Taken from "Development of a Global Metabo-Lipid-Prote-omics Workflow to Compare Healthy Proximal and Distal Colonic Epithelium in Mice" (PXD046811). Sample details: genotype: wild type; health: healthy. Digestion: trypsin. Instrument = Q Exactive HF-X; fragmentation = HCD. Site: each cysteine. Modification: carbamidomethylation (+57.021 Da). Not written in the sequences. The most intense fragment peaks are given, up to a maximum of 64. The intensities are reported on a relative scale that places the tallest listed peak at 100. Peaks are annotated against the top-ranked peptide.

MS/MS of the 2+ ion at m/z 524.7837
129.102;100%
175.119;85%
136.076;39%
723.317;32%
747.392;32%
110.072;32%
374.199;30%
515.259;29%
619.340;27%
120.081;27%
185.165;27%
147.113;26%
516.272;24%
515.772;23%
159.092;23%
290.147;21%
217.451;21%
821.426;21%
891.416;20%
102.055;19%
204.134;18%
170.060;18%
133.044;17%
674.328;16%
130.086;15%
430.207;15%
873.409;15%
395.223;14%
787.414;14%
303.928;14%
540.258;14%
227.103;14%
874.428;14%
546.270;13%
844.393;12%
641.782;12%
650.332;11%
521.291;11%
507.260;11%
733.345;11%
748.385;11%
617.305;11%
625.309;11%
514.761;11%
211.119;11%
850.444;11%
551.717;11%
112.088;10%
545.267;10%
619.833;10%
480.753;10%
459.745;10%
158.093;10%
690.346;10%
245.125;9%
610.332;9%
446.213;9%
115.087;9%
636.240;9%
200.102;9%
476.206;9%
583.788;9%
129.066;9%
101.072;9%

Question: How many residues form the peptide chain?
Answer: Peptide length = 9 residues.

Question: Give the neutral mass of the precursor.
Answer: 1047.553 Da [(m/z − 1.00728) × 2].

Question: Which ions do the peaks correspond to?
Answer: y1 +R 175.119, y7 821.426, b4 430.207, b6 +ML 674.328, b7 +L 787.414, b8 +S 874.428, y1-NH3 158.093, y2-NH3 245.125, y8-NH3(2+) 480.753, b2-NH3 211.119, p-H2O(2+) 515.772, p-NH3(2+) 516.272, imm(R-NH3) 112.088

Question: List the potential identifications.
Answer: {"ARSDMLLSR": "very high, 99%"}

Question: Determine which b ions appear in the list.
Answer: b4, b6, b7 and b8.

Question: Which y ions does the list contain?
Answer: y1 and y7.

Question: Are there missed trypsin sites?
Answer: Yes, 1: after R2.